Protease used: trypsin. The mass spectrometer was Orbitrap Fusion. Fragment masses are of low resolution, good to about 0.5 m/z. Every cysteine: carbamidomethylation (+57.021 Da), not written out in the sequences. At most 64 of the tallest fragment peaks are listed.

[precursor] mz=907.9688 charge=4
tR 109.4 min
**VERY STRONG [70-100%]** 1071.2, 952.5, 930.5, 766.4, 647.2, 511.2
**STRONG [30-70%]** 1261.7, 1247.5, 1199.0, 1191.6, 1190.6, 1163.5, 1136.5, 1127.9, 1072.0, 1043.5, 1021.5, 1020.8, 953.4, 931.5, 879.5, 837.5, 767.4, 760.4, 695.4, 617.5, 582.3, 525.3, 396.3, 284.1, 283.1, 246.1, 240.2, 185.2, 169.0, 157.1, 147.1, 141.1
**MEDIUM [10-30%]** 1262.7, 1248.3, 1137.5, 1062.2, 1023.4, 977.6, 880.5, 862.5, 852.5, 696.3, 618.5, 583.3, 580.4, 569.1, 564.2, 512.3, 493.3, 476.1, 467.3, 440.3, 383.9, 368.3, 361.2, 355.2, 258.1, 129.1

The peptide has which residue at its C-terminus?
Lysine (K).

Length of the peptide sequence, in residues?
The peptide is 35 residues long.

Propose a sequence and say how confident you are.
LAPGQLDAIAADPAALTSLDYYHAFLGLLGNDDVK
Assignment confidence: 99%

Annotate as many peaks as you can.
147.1 y1 | 246.1 y2 | 361.2 y3 | 476.1 y4 | 647.2 y6 | 760.4 y7 | 930.5 y9 | 1043.5 y10 | 1190.6 y11 | 1261.7 y12 | 1020.8 y18²⁺ | 1071.2 y19²⁺ | 1127.9 y20²⁺ | 1163.5 y21²⁺ | 1199.0 y22²⁺ | 1247.5 y23²⁺ | 185.2 b2 | 467.3 b5 | 580.4 b6 | 695.4 b7 | 766.4 b8 | 879.5 b9 | 440.3 b9²⁺ | 1021.5 b11 | 1136.5 b12 | 129.1 y1-H2O | 1062.2 y19-H2O²⁺ | 157.1 a2 | 696.3 b7 isotope | 767.4 b8 isotope | 880.5 b9 isotope | 931.5 y9 isotope | 1137.5 b12 isotope | 1191.6 y11 isotope | 1262.7 y12 isotope

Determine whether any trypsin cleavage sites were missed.
It has none.